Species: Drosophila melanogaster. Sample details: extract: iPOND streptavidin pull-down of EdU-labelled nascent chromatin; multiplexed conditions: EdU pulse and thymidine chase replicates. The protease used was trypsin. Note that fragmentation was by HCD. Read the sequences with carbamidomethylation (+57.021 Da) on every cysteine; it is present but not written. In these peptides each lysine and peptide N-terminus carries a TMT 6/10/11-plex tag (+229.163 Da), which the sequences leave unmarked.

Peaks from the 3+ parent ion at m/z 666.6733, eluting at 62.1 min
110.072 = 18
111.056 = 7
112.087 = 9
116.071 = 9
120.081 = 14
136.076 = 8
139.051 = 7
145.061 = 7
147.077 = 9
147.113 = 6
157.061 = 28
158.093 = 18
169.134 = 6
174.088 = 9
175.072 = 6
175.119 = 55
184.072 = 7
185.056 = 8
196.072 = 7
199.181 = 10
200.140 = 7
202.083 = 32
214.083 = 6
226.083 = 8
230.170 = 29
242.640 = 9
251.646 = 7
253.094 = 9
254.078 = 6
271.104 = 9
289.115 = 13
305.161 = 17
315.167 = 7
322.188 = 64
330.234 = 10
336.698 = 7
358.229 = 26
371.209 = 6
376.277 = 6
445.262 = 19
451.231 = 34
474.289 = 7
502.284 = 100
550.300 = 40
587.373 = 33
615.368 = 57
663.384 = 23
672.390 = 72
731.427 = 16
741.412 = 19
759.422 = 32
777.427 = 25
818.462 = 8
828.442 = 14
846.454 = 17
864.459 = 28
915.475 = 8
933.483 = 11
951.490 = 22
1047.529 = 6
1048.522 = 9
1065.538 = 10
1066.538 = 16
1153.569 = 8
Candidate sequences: {"QSGLGSSSNSSNLVEFR": "confident"}
Modifications: only the fixed ones; Formula: C80[13C]4H137N24[15N]O31; Calculated mass: 1997.0017 Da; Intensity explained: 84%; Protein: Proteasomal ubiquitin receptor ADRM1 homolog (Rpn13, Q7K2G1); Residues: 5-21; Protein's organism: Drosophila melanogaster; Residues whose order the peaks leave open: none
Peak assignments:
- 112.087: immonium R-17
- 120.081: immonium F
- 145.061: SG internal
- 147.077: SS-28 internal
- 157.061: SS-18 internal
- 158.093: y1-17
- 174.088: SN-28 internal
- 175.072: SS internal
- 175.119: y1
- 184.072: SN-18 internal
- 202.083: SN internal
- 230.170: cleaved tag
- 271.104: SSN-18 internal
- 289.115: SSN internal
- 305.161: y2-17
- 315.167: SNL internal
- 322.188: y2
- 330.234: a1
- 358.229: b1
- 445.262: b2
- 451.231: y3
- 474.289: a3
- 502.284: b3
- 550.300: y4
- 587.373: a4
- 615.368: b4
- 663.384: y5
- 672.390: b5
- 731.427: a6
- 741.412: b6-18
- 759.422: b6
- 777.427: y6
- 818.462: a7
- 828.442: b7-18
- 846.454: b7
- 864.459: y7
- 915.475: b8-18
- 933.483: b8
- 951.490: y8
- 1047.529: b9
- 1065.538: y9